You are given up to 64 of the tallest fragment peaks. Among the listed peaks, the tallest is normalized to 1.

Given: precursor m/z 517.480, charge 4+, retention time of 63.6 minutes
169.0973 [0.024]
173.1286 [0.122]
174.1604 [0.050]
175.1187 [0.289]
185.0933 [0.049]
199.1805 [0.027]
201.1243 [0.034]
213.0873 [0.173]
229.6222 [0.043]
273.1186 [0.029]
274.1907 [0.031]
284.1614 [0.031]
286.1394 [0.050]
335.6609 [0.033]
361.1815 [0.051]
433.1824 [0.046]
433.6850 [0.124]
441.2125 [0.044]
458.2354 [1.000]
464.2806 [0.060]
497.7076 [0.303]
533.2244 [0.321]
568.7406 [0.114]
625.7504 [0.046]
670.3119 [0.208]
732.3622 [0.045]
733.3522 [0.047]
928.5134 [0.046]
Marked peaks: {"y(1) +R": 175.12, "y(3) +AD": 361.18, "y(4) +P": 458.24, "y(4)++": 229.62, "y(6) +PD": 670.31, "y(6)++": 335.66, "b(2) +TV": 201.12, "b(7)++": 433.18, "b(8)++ +E": 497.71, "b(9)++ +A": 533.22, "b(10)++ +A": 568.74, "y(2)-NH3": 273.12, "y(4)-NH3": 441.21, "a(2)": 173.13, "PA internal": 169.10, "PD-CO internal": 185.09, "PD internal": 213.09}
Putative peptide: TVHHM(ox)QDEAANFPDPADR (99%)
PTMs: oxidation on M5
Formula: C86H127N27O31S
Calculated mass: 2065.8912 Da
Matched intensity: 84%
Bond coverage: 9 of 17
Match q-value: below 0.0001
Source protein: RNA polymerase-binding transcription factor DksA (dksA, G3XD14)
Location: 55-72
Order not shown by the fragments: T1-V2, H3-D7, N11-F12, P13-D14, A16-D17

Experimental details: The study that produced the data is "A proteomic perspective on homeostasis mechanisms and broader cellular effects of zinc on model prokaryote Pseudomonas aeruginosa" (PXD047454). Source species: Pseudomonas aeruginosa PAO1. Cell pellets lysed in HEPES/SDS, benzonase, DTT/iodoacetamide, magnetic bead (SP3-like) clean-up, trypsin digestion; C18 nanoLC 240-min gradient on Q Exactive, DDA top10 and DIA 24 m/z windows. Recorded for this sample: material: cells; medium: M9 minimal medium; time: 16 h (mid-log phase). Digestion: trypsin. The mass spectrometer was Q Exactive.